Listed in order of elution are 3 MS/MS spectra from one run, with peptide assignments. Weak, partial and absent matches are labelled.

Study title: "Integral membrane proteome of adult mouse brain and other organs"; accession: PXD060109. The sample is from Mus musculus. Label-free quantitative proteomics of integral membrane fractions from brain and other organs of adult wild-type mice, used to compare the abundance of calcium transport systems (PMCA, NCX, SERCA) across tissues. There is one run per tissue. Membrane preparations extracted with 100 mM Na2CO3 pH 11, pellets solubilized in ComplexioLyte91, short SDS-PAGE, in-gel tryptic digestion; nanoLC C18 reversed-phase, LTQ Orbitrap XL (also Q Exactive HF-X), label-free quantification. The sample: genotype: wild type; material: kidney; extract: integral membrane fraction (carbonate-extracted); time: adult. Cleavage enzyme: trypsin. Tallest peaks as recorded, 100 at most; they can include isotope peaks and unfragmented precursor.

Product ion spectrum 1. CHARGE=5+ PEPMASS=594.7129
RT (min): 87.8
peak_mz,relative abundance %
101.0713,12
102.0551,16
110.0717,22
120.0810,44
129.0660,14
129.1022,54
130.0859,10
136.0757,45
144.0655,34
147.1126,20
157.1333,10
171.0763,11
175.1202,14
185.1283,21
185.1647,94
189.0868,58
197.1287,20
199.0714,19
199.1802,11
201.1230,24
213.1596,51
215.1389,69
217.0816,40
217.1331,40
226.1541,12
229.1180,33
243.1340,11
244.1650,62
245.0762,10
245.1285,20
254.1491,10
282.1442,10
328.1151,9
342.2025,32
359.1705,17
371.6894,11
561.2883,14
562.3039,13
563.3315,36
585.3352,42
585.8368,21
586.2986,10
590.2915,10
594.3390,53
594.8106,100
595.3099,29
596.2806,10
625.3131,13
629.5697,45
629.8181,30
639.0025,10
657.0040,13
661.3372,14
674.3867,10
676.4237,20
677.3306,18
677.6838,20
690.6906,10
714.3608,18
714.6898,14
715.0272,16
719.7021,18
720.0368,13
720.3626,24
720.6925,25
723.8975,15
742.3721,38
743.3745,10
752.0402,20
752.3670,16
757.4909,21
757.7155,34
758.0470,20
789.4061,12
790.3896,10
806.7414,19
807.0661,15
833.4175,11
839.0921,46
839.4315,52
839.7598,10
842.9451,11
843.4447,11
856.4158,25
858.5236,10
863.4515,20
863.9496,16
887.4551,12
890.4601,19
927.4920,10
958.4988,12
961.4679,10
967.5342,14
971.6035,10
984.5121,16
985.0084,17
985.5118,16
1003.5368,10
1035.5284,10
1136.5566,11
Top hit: IVEIPFNSTN(+0.98)KYQLSIHKNPNASEPK
ID confidence: 65%
Close rivals: IVEIPFN(+0.98)STNKYQLSIHKNPNASEPK, 30%
From protein: Sodium/potassium-transporting ATPase subunit alpha-1 (Atp1a1, Q8VDN2)
Peak identities (top candidate): 147.1126 y1, 244.1650 y2, 742.3721 y7, 371.6894 y7^2, 856.4158 y8, 984.5121 y9, 561.2883 y10^2, 863.4515 y15^2, 927.4920 y16^2, 657.0040 y17^3, 1035.5284 y18^2, 690.6906 y18^3, 719.7021 y19^3, 757.7155 y20^3, 806.7414 y21^3, 839.0921 y22^3, 213.1596 b2, 342.2025 b3, 129.1022 y1-H2O, 130.0859 y1-NH3, 226.1541 y2-H2O, 185.1647 a2, 359.1705 int PFN, 101.0713 Q immonium, 102.0551 E immonium, 110.0717 H immonium, 120.0810 F immonium, 136.0757 Y immonium, 720.0368 y19^3+i, 743.3745 y7+i, 758.0470 y20^3+i, 839.4315 y22^3+i, 839.7598 y22^3+2i, 863.9496 y15^2+i, 985.5118 y9+i

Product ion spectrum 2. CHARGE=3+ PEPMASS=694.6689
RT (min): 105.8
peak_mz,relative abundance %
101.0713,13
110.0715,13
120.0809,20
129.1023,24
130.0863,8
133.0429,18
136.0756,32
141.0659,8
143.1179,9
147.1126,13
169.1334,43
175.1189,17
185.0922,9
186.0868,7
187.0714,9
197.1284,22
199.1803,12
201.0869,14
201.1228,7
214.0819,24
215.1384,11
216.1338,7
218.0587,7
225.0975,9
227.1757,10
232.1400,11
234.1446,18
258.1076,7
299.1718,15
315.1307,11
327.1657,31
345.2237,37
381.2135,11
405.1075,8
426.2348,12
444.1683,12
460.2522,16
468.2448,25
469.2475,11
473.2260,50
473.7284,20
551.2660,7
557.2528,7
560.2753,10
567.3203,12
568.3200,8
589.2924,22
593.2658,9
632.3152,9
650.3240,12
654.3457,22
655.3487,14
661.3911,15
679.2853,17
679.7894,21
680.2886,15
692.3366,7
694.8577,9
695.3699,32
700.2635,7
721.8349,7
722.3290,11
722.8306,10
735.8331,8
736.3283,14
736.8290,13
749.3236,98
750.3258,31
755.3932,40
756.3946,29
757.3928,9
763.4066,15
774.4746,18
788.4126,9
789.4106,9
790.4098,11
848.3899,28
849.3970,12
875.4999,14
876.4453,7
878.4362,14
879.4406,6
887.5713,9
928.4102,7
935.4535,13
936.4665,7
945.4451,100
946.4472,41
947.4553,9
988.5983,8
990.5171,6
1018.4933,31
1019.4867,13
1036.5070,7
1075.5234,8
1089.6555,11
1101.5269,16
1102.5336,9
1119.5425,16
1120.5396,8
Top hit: (+27.99)-NALVSHLDGTTPVC(+57.02)EDIGR
ID confidence: 80%
Peak identities: 175.1189 y1, 232.1400 y2, 345.2237 y3, 460.2522 y4, 589.2924 y5, 749.3236 y6, 848.3899 y7, 945.4451 y8, 473.2260 y8^2, 214.0819 b2, 327.1657 b3, 426.2348 b4, 650.3240 b6, 763.4066 b7, 878.4362 b8, 935.4535 b9, 1036.5070 b10, 928.4102 y8-NH3, 632.3152 b6-H2O, 1018.4933 b10-H2O, 1119.5425 b11-H2O, 560.2753 b11-H2O^2, 186.0868 a2, 299.1718 a3, 169.1334 int PV-CO, 197.1284 int PV, 225.0975 int SH, 405.1075 int C(+57.02)ED, 110.0715 H immonium, 133.0429 C(cam) immonium, 473.7284 y8^2+i, 750.3258 y6+i, 849.3970 y7+i, 879.4406 b8+i, 946.4472 y8+i, 947.4553 y8+2i, 1120.5396 b11-H2O+i

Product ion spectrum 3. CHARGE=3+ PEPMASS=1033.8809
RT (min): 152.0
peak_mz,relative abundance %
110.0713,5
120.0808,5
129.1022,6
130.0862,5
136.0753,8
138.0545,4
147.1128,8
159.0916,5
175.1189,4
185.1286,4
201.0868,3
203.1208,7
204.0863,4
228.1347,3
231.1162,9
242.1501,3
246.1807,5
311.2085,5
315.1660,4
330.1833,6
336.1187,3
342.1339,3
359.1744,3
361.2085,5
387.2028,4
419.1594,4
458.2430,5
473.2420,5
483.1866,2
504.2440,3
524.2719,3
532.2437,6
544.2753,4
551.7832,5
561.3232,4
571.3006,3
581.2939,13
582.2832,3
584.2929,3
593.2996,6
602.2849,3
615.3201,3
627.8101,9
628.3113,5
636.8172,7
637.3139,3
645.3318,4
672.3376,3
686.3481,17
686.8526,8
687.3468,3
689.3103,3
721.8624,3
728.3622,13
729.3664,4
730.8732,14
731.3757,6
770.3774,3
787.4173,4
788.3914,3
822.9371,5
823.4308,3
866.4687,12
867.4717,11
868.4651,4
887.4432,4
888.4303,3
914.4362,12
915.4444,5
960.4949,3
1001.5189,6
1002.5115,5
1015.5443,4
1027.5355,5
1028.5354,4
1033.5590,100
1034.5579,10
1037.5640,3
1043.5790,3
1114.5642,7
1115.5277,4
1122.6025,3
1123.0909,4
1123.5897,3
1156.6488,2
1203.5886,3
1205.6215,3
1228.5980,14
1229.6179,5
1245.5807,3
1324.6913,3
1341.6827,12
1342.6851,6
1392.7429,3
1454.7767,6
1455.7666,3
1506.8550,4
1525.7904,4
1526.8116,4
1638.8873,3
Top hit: MVVGASGGTQITTSVALAIINSLWFGYDVK at M+1
ID confidence: 99%
From protein: Glutathione hydrolase 1 proenzyme (Ggt1, Q60928)
Peak identities: 147.1128 y1, 246.1807 y2, 361.2085 y3, 524.2719 y4, 581.2939 y5, 728.3622 y6, 914.4362 y7, 1027.5355 y8, 1114.5642 y9, 1228.5980 y10, 1341.6827 y11, 1454.7767 y12, 1525.7904 y13, 1638.8873 y14, 231.1162 b2, 330.1833 b3, 387.2028 b4, 458.2430 b5, 602.2849 b7, 888.4303 b10, 1001.5189 b11, 1203.5886 b13, 129.1022 y1-H2O, 130.0862 y1-NH3, 584.2929 b7-H2O, 203.1208 a2, 185.1286 int AL, 228.1347 int IN, 242.1501 int QI, 315.1660 int INS, 336.1187 int GYD, 483.1866 int FGYD, 120.0808 F immonium, 136.0753 Y immonium, 159.0916 W immonium, 729.3664 y6+i, 915.4444 y7+i, 1028.5354 y8+i, 1342.6851 y11+i